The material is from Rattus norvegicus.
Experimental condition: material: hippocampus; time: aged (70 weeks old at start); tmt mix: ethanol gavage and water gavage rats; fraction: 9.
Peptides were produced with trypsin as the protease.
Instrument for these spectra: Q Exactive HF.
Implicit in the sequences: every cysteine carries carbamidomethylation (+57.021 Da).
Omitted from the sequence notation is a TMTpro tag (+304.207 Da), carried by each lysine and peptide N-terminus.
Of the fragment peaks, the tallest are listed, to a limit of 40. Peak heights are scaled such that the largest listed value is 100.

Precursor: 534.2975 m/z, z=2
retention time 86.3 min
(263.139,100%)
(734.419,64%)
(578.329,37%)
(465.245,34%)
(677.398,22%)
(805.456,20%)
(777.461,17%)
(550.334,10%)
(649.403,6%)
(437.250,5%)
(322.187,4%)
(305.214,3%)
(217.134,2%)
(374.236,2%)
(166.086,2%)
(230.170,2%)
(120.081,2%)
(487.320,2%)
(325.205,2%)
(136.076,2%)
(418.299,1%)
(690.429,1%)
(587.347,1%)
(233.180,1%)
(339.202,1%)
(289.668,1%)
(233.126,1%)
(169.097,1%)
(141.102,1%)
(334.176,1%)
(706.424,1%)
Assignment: CLVGAPF (confidence 99%)
PTMs: only the fixed ones | Molecular formula: C43[13C]7H79N9[15N]2O12S | Monoisotopic mass: 1066.5806 Da | Matched intensity: 93% | Backbone bonds with an ion: 6 of 6 | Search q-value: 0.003 | Specificity: one end was not made by the enzyme | Stretches of unproven order: none
Peaks accounted for: y2 (263.14), b4 (734.42), b2 (578.33), b1 (465.25), b3 (677.40), b5 (805.46), a5 (777.46), a2 (550.33), a3 (649.40), a1 (437.25), tag ion (305.21), y1 (166.09), F immonium (120.08), internal-AP (169.10), internal-AP-28 (141.10), y3 (334.18), a4 (706.42)